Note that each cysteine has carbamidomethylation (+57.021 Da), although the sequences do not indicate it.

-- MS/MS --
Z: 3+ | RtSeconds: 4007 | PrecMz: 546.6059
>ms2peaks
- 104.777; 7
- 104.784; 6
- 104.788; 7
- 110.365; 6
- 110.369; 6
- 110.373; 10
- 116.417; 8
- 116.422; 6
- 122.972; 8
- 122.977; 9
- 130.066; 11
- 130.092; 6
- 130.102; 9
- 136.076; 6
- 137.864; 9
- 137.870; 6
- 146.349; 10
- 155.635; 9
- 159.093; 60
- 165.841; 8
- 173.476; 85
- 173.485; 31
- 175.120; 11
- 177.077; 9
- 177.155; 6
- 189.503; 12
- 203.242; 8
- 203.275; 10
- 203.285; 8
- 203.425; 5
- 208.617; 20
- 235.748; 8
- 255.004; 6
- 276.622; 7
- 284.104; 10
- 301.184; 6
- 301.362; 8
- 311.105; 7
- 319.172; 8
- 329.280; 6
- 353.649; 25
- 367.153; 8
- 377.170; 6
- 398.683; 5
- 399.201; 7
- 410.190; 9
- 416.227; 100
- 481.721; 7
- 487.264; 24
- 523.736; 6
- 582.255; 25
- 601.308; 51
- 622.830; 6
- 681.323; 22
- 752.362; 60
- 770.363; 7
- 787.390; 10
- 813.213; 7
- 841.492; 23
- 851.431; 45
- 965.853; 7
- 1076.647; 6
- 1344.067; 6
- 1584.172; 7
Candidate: TDLHDVAVWNAPSGR
Certainty: near certain, 99%
Next best: n/a
PTMs: none
Calculated monoisotopic mass: 1636.7958 Da
Error: +0.1 ppm
Explained intensity: 47%
Species: Nitratidesulfovibrio vulgaris
Annotation:
y1: 175.120
y3: 319.172
y4: 416.227
y4++: 208.617
y5: 487.264
y6: 601.308
y7: 787.390
b5: 582.255
b6: 681.323
b7: 752.362
b8: 851.431
y4-NH3: 399.201
y7-NH3: 770.363
W immonium: 159.093

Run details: The material is from Nitratidesulfovibrio vulgaris str. Hildenborough. Experimental condition: strain: Hildenborough DSM 644; material: whole cell pellet; treatment: no sulfamethoxazole; dose: 0 µM; medium: hydrogen, acetate, sulfate; time: day 31, late stationary phase; extract: tryptic digest of crude extract. The protein sample was treated with trypsin for digestion. Fragmentation was carried out by HCD, with Orbitrap Fusion as the instrument.